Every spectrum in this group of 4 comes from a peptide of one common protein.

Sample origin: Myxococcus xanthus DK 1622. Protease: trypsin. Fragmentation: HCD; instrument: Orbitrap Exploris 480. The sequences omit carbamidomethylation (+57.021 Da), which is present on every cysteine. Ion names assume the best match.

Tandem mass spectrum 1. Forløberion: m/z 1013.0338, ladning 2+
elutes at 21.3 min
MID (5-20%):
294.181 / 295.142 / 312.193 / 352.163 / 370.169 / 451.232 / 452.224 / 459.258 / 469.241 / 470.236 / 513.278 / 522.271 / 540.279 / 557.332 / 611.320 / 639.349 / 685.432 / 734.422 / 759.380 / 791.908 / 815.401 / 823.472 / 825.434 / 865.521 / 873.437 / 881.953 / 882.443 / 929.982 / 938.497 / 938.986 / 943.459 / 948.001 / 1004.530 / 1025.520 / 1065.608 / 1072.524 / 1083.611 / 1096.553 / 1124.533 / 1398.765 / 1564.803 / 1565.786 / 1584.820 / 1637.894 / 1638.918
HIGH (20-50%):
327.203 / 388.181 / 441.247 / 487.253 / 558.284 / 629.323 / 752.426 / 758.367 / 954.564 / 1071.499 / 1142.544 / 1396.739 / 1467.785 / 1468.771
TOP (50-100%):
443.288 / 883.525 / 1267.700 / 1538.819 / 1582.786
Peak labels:
* 443.288 = y4+
* 557.332 = y5+
* 685.432 = y6+
* 883.525 = y8+
* 954.564 = y9+
* 1267.700 = y12+
* 1396.739 = y13+
* 1467.785 = y14+
* 1538.819 = y15+
* 1637.894 = y16+
* 388.181 = b4+
* 487.253 = b5+
* 558.284 = b6+
* 629.323 = b7+
* 758.367 = b8+
* 815.401 = b9+
* 943.459 = b10+
* 1071.499 = b11+
* 1142.544 = b12+
* 1582.786 = b16+
* 791.908 = b16++
* 865.521 = y8-H2O+
* 1065.608 = y10-NH3+
* 370.169 = b4-H2O+
* 469.241 = b5-H2O+
* 540.279 = b6-H2O+
* 611.320 = b7-H2O+
* 1124.533 = b12-H2O+
* 1564.803 = b16-H2O+
* 1565.786 = b16-NH3+
* 881.953 = b18-H2O++
* 882.443 = b18-NH3++
* 938.497 = b19-H2O++
* 938.986 = b19-NH3++
* 459.258 = a5+
* 1004.530 = precursor-NH3++
* 294.181 = PTL-H2O internal
* 312.193 = PTL internal
* 327.203 = PTK internal
* 441.247 = PTKN internal
* 639.349 = PTKNPT internal
What it could be:
- ASTQVAAEGQQAPTKNPTLL	99%

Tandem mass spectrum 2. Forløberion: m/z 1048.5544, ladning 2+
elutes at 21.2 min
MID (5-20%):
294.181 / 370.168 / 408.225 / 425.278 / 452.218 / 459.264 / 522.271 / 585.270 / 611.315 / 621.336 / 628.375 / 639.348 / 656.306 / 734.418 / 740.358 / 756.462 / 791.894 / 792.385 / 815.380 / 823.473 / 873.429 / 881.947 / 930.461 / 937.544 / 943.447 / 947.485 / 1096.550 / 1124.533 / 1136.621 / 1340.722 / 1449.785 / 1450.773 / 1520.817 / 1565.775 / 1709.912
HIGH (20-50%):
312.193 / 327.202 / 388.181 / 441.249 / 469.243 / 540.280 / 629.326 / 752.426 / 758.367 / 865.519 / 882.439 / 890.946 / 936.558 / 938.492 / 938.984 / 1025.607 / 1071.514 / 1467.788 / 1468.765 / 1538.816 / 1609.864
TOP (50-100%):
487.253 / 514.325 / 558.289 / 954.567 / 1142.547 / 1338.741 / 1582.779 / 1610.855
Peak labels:
* 514.325 = y5+
* 628.375 = y6+
* 756.462 = y7+
* 954.567 = y9+
* 1025.607 = y10+
* 1338.741 = y13+
* 1467.788 = y14+
* 1538.816 = y15+
* 1609.864 = y16+
* 388.181 = b4+
* 487.253 = b5+
* 558.289 = b6+
* 629.326 = b7+
* 758.367 = b8+
* 815.380 = b9+
* 943.447 = b10+
* 1071.514 = b11+
* 1142.547 = b12+
* 1468.765 = b15+
* 1582.779 = b16+
* 791.894 = b16++
* 890.946 = b18++
* 947.485 = b19++
* 936.558 = y9-H2O+
* 937.544 = y9-NH3+
* 1136.621 = y11-NH3+
* 1449.785 = y14-H2O+
* 1450.773 = y14-NH3+
* 1520.817 = y15-H2O+
* 370.168 = b4-H2O+
* 469.243 = b5-H2O+
* 540.280 = b6-H2O+
* 611.315 = b7-H2O+
* 740.358 = b8-H2O+
* 1124.533 = b12-H2O+
* 1565.775 = b16-NH3+
* 881.947 = b18-H2O++
* 882.439 = b18-NH3++
* 938.492 = b19-H2O++
* 938.984 = b19-NH3++
* 294.181 = PTL-H2O internal
* 312.193 = PTL internal
* 327.202 = PTK internal
* 425.278 = PTLL internal
* 441.249 = PTKN internal
* 639.348 = PTKNPT internal
* 1610.855 = y16+ 13C
What it could be:
- ASTQVAAEGQQAPTKNPTLLA	99%

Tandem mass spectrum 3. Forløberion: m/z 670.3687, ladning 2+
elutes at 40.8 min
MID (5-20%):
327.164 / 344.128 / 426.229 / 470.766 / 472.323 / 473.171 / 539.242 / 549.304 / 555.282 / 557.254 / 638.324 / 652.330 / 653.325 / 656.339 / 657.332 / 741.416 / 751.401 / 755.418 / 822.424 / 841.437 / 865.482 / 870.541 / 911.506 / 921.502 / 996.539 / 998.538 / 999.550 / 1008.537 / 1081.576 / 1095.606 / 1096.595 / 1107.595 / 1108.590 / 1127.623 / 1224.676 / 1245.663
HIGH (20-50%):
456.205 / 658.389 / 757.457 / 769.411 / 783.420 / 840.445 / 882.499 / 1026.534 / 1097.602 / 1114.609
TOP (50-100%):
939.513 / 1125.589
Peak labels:
* 426.229 = b4+
* 555.282 = b5+
* 769.411 = b7+
* 882.499 = b8+
* 939.513 = b9+
* 1125.589 = b10+
* 1224.676 = b11+
* 638.324 = b6-H2O+
* 751.401 = b7-H2O+
* 865.482 = b8-NH3+
* 921.502 = b9-H2O+
* 1107.595 = b10-H2O+
* 741.416 = a7+
* 1097.602 = a10+
* 557.254 = PTQET internal
* 1108.590 = b10-H2O+ 13C
What it could be:
- VPTQETLLGWVP	95%

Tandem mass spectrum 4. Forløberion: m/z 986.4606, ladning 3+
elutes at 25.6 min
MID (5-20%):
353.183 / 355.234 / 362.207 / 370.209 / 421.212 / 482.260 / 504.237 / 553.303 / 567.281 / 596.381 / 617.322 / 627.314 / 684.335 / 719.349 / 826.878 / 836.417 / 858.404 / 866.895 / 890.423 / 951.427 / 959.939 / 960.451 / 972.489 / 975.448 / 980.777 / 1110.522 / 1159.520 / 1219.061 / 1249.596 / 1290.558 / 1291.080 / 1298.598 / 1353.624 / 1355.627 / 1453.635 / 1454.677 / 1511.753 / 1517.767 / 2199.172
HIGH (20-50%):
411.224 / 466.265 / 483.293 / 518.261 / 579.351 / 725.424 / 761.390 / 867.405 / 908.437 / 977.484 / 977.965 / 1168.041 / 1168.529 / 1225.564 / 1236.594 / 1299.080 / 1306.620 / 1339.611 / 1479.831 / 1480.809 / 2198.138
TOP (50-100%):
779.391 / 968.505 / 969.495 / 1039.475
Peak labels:
* 411.224 = y3+
* 482.260 = y4+
* 553.303 = y5+
* 779.391 = y7+
* 908.437 = y8+
* 1039.475 = y9+
* 1225.564 = y10+
* 1339.611 = y11+
* 1453.635 = y12+
* 1168.041 = y21++
* 1298.598 = y23++
* 362.207 = b3+
* 1249.596 = b11+
* 1306.620 = b12+
* 866.895 = b16++
* 959.939 = b17++
* 761.390 = y7-H2O+
* 890.423 = y8-H2O+
* 1110.522 = y20-H2O++
* 1159.520 = y21-NH3++
* 504.237 = b4-H2O+
* 858.404 = b16-NH3++
* 951.427 = b17-NH3++
* 980.777 = precursor-NH3+++
* 627.314 = PNKTDA internal
What it could be:
- TFICTPNKTDAGPTNNWMEPEAAYTK	90%

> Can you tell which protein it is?
Phosphoenolpyruvate carboxykinase [GTP] (pckG, Q1DCV2).

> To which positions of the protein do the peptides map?
ASTQVAAEGQQAPTKNPTLL (2-21), ASTQVAAEGQQAPTKNPTLLA (2-22), TFICTPNKTDAGPTNNWMEPEAAYTK (87-112), VPTQETLLGWVP (522-533).

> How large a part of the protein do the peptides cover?
A total of 59 of 597 residues (10%).